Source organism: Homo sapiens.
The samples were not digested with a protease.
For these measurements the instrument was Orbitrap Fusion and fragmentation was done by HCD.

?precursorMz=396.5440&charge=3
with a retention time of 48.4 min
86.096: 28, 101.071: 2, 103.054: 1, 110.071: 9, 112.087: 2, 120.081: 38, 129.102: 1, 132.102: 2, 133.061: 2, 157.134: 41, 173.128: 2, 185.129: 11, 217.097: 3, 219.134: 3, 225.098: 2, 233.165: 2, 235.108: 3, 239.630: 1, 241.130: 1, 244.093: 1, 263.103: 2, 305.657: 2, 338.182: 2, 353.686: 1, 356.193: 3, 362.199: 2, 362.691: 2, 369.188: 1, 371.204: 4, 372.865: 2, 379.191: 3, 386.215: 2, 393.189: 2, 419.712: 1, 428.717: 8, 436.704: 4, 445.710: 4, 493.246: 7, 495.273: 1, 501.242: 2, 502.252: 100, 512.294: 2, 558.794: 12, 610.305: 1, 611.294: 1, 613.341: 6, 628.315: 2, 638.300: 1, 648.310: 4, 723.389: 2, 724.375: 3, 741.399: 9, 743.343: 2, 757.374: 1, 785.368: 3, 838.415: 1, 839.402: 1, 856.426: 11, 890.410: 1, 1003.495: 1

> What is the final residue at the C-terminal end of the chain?
L/I, that is, leucine or isoleucine.

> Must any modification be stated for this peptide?
Modifications to report: none.

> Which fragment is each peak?
502.25 (y8++); 157.13 (a2); 120.08 (imm(F)); 86.10 (imm(L/I)); 558.79 (y9++); 185.13 (b2); 856.43 (y7); 741.40 (y6); 110.07 (imm(H)); 428.72 (y7++); 493.25 (y8-H2O++); 613.34 (y5); 371.20 (y6++); 724.38 (y6-NH3); 219.13 (y2); 235.11 (internal FD-CO); 356.19 (y3); 372.87 (y9+++); 132.10 (y1); 263.10 (internal FD); 101.07 (imm(Q)); 338.18 (y3-H2O); 512.29 (y4); 362.20 (y6-H2O++); 501.24 (internal DQTR); 723.39 (y6-H2O); 225.10 (internal HS); 362.69 (y6-NH3++); 112.09 (imm(R-NH3)); 386.22 (internal QTR); 244.09 (internal DQ); 839.40 (y7-NH3); 419.71 (y7-H2O++); 838.42 (y7-H2O); 1003.50 (y8)

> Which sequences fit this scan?
1) ALFDQTRHSL: almost certain, 99%